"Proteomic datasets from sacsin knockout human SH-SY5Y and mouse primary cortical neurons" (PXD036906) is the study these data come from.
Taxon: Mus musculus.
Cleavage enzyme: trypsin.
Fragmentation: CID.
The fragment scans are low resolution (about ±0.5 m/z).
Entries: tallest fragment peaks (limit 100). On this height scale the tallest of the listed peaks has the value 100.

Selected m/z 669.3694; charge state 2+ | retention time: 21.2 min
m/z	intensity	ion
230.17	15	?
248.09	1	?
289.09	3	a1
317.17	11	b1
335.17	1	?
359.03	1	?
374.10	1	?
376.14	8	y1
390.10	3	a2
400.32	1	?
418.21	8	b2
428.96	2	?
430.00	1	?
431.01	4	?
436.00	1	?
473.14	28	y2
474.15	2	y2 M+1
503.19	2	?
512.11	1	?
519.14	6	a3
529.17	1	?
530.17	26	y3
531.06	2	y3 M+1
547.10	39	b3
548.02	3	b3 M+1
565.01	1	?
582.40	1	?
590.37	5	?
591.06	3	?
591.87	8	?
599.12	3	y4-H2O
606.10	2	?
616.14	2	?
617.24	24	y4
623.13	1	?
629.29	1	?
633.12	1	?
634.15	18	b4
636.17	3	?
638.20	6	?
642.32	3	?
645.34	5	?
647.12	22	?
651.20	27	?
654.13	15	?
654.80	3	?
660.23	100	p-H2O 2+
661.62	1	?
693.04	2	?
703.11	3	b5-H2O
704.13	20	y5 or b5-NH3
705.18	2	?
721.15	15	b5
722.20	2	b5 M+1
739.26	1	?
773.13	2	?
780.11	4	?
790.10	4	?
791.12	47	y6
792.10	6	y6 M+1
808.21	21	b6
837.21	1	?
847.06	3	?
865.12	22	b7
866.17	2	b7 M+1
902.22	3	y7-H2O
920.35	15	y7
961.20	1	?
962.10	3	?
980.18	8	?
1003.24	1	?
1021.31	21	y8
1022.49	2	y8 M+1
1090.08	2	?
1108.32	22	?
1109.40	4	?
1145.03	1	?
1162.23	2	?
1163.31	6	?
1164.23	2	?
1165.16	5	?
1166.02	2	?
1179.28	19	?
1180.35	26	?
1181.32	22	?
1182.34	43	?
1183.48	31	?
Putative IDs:
1. [+229.1629]-STESSSGPK[+229.1629] | 99%
Molecular formula: C50[13C]8H98N12[15N]2O21; Monoisotopic mass: 1336.7240 Da; Mass error: +0.2 ppm; Intensity explained: 56%; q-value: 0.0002; Protein match: Ataxin-2 (Atxn2, O70305); Location: 282-290; Measured neutral mass: 1336.724 Da; Order not fixed by the main ion series: none